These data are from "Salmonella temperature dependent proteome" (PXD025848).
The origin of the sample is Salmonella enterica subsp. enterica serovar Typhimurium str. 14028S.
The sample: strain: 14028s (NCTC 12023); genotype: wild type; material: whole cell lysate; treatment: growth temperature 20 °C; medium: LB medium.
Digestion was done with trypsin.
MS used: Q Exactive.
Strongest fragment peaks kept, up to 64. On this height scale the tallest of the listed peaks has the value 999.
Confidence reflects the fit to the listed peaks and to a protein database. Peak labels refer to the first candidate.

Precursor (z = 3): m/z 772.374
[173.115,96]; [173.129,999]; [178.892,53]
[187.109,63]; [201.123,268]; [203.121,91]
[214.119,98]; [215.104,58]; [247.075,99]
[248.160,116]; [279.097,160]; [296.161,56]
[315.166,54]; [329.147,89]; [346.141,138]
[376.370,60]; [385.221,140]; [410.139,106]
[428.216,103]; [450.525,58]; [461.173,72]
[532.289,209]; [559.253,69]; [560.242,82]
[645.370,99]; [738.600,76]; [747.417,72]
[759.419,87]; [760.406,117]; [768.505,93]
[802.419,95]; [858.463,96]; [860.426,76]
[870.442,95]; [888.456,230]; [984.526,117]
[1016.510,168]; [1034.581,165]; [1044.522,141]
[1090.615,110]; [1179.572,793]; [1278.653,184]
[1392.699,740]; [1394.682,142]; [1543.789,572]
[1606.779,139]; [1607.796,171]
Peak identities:
a2+	173.129
int. VD-CO	187.109
b2+	201.123
int. VN	214.119
int. VD	215.104
int. DM	247.075
y2+	248.160
int. YD	279.097
int. DVN	329.147
int. DMV	346.141
y3+	385.221
int. YDM	410.139
int. VDVN	428.216
int. DMVD	461.173
y4+	532.289
y5+	645.370
y6+	759.419
y7-H2O+	870.442
y7+	888.456
y8+	1016.510
y9+	1179.572
y10+	1278.653
y11+	1392.699
y13+	1606.779
y13+ 13C	1607.796
Peptide candidates:
1) SLYDMVDVNVYQENIFHTK (0.99)
Matched intensity: 69%
Bond coverage: 12 of 18
Observed mass: 2314.100 Da